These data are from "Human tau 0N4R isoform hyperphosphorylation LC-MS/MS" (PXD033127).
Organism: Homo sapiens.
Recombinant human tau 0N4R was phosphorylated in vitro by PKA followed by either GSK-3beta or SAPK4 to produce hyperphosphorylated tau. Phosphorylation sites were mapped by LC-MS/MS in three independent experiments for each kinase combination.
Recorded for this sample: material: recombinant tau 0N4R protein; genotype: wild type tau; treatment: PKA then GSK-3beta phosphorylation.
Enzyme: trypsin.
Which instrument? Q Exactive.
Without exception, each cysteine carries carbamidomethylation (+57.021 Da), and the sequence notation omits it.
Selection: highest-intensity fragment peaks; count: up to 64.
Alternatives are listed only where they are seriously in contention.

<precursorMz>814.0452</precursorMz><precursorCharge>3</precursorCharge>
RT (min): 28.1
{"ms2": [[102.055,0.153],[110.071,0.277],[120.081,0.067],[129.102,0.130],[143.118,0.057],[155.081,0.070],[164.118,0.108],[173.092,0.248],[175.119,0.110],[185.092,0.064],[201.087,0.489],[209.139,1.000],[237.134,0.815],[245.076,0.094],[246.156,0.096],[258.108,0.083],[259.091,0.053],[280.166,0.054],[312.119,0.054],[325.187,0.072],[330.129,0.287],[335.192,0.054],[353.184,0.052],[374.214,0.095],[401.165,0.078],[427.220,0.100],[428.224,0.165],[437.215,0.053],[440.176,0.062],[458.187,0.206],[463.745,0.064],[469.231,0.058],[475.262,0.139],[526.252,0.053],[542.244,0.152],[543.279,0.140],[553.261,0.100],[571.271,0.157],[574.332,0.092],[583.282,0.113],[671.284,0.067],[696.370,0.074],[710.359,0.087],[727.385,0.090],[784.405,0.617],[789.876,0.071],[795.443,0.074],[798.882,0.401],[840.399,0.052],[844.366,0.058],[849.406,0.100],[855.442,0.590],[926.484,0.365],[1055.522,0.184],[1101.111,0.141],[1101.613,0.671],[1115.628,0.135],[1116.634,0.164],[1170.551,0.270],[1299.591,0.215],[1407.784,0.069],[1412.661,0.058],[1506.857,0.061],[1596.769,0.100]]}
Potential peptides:
1. AEEAGIGDTPSLEDEAAGH[Oxidation]VTQAR (highly likely, 90%)
Modified residues: oxidation on H19
Molecular formula: C99H158N30O42
Monoisotopic mass: 2439.1150 Da
Error: -0.5 ppm
Matched intensity: 62%
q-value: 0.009
Neutral mass: 2439.114 Da
Residues whose order the peaks leave open: A1-E2, G7-D8, P10-L12
Interpreted peaks:
784.405 → y7
855.442 → y8
201.087 → b2
798.882 → y15^2+
926.484 → y9
330.129 → b3
110.071 → imm H
1170.551 → y11
173.092 → a2
1299.591 → y12
458.187 → b5
1055.522 → y10
428.224 → y8^2+
571.271 → b6
102.055 → imm E
542.244 → internal PSLED
543.279 → a6
475.262 → y4
175.119 → y1
849.406 → y16^2+
1596.769 → y15
553.261 → b6-H2O
427.220 → internal PSLE
246.156 → y2
374.214 → y3
245.076 → internal ED
574.332 → y5
727.385 → y6
710.359 → y6-NH3
258.108 → internal EAG
401.165 → b4
789.876 → y15-H2O^2+
671.284 → internal PSLEDE
185.092 → internal PS
463.745 → y9^2+
440.176 → b5-H2O
844.366 → b9
312.119 → b3-H2O
259.091 → internal EE
840.399 → y16-H2O^2+